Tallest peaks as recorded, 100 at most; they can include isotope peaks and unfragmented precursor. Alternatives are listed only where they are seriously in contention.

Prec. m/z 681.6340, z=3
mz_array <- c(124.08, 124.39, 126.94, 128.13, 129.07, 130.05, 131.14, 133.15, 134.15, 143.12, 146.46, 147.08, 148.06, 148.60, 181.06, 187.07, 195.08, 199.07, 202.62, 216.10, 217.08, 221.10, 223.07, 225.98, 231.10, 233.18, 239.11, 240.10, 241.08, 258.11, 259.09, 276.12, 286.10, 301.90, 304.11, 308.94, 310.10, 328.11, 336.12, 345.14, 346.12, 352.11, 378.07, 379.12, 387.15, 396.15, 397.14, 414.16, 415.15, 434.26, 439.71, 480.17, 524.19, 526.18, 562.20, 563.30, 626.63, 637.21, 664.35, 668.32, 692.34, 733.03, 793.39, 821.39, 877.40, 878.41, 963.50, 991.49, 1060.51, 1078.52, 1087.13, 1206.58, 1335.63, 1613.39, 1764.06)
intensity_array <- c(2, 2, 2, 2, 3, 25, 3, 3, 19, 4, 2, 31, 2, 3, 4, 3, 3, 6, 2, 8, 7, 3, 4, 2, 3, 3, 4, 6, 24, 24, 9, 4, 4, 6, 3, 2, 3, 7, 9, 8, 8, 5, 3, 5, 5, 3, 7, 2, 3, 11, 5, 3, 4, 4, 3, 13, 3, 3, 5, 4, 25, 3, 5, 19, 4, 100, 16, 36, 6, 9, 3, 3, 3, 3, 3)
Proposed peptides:
- [+304.2071]-EEEEGISQESSEEEQ - 0.99
Chemical formula: C75[13C]7H128N18[15N]2O40
Monoisotopic mass: 2041.8772 Da
Mass error: +1.4 ppm
Share of listed intensity explained: 68%
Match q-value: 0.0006
Precursor neutral mass: 2041.880 Da
Peak annotations:
147.08	y1 +Q
276.12	y2 +E
434.26	b1 +[+304.2071]-E
563.30	b2 +E
692.34	b3 +E
821.39	b4 +E
878.41	b5 +G
991.49	b6 +I
1078.52	b7 +S
1206.58	b8 +Q
1335.63	b9 +E
129.07	y1-H2O
258.11	y2-H2O
259.09	y2-NH3
387.15	y3-H2O
1060.51	b7-H2O
664.35	a3
793.39	a4
963.50	a6
187.07	EG internal
199.07	ES-H2O internal
216.10	SQ internal
217.08	ES internal
286.10	ESS-H2O internal
304.11	ESS internal
328.11	SEE-H2O internal
345.14	SQE internal
346.12	SEE internal
128.13	reporter ion
131.14	reporter ion
133.15	reporter ion
134.15	reporter ion

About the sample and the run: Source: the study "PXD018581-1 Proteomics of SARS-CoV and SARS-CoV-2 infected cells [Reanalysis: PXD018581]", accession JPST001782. Sample details: organism: Homo sapiens; strain: H1299; material: cells. Digestion was done with trypsin. The data come from Q Exactive HF-X.